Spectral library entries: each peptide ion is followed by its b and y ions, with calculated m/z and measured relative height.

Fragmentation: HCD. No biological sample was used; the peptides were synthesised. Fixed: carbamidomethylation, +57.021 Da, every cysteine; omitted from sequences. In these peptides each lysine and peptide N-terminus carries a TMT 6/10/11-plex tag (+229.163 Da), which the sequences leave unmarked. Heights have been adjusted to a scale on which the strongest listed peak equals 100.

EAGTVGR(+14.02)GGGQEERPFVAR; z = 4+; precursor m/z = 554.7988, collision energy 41
(175.1190 | 62) = y(1)+
(246.1561 | 9) = y(2)+
(295.1765 | 16) = y(5)++
(345.2245 | 18) = y(3)+
(359.2128 | 14) = b(1)+
(373.2270 | 22) = y(6)++
(430.2499 | 9) = b(2)+
(437.7483 | 74) = y(7)++
(457.7665 | 5) = b(7)++
(487.2714 | 25) = b(3)+
(492.2929 | 23) = y(4)+
(502.2696 | 5) = y(8)++
(543.2831 | 33) = b(14)+++
(543.6254 | 17) = y(15)+++
(588.3190 | 46) = b(4)+
(589.3456 | 100) = y(5)+
(594.8096 | 4) = y(10)++
(607.3279 | 28) = b(11)++
(619.9941 | 18) = y(18)+++
(623.3204 | 12) = y(11)++
(624.6569 | 18) = b(16)+++
(651.8311 | 57) = y(12)++
(657.6797 | 16) = b(17)+++
(671.8492 | 47) = b(12)++
(681.3588 | 13) = b(18)+++
(736.3705 | 21) = b(13)++
(744.4089 | 12) = b(6)+

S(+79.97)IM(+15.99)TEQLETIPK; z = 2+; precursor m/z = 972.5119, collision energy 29
(376.2757 | 6) = y(1)+
(397.1686 | 8) = b(1)+
(473.3285 | 100) = y(2)+
(510.2526 | 1) = b(2)+
(586.4125 | 6) = y(3)+
(657.2880 | 2) = b(3)+
(687.4603 | 7) = y(4)+
(816.5028 | 5) = y(5)+
(929.5869 | 4) = y(6)+
(1015.4369 | 2) = b(6)+
(1057.6455 | 2) = y(7)+
(1186.6881 | 1) = y(8)+
(1287.7357 | 1) = y(9)+
(1471.6953 | 1) = b(10)+

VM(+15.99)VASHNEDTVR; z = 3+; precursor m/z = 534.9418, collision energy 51
(175.1190 | 81) = y(1)+
(274.1874 | 13) = y(2)+
(329.2386 | 100) = b(1)+
(375.2350 | 51) = y(3)+
(435.7068 | 8) = y(7)++
(476.2740 | 52) = b(2)+
(490.2620 | 18) = y(4)+
(575.3424 | 14) = b(3)+
(619.3046 | 13) = y(5)+
(646.3796 | 9) = b(4)+
(733.3475 | 32) = y(6)+
(870.4064 | 6) = y(7)+
(957.4385 | 5) = y(8)+
(1028.4756 | 2) = y(9)+